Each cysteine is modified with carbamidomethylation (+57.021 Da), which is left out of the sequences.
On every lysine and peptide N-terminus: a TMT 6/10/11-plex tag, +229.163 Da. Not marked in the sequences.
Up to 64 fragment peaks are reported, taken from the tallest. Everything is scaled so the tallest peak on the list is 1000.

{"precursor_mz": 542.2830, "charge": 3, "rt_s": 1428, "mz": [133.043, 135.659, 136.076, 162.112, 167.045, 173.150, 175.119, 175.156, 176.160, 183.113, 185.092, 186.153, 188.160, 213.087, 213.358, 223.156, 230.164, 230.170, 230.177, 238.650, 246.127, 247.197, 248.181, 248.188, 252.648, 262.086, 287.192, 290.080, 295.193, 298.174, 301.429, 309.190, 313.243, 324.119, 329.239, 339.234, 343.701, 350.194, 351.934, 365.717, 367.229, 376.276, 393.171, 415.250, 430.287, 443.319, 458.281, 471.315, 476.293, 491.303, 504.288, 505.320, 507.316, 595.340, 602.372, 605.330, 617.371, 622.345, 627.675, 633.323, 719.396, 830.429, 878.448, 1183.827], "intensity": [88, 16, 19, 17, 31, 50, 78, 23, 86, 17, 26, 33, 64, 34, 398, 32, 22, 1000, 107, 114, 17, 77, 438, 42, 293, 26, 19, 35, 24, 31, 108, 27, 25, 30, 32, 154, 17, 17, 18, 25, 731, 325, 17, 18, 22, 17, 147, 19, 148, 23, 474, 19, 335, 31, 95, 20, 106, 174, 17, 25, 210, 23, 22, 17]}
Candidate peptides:
1. HHLCEPDMK - very strong
Calculated mass: 1623.8267 Da
Error: +0.3 ppm
Matched intensity: 62%
Backbone bonds with an ion: 7 of 8
Neutral mass: 1623.827 Da
Order not shown by the fragments: C4-E5
Peak assignments:
230.170,intact tag
367.229,b1
504.288,b2
507.316,y2
376.276,y1
252.648,b2^2+
719.396,y4
622.345,y3
339.234,a1
476.293,a2
617.371,b3
133.043,imm C(cam)
290.080,int. CE
213.087,int. PD
309.190,b3^2+
262.086,int. CE-CO
185.092,int. PD-CO
830.429,y5-H2O

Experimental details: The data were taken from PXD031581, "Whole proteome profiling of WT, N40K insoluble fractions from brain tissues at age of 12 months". Species sampled: Mus musculus. Sample details: run type: fraction series; material: hippocampus; time: 12 months of age; extract: RIPA-insoluble fraction (8 M urea, 2% SDS); tmt mix: wild type and N40K transgenic; fraction: 35. enzyme=trypsin. The mass spectrometer used was Q Exactive HF, with HCD as the fragmentation method.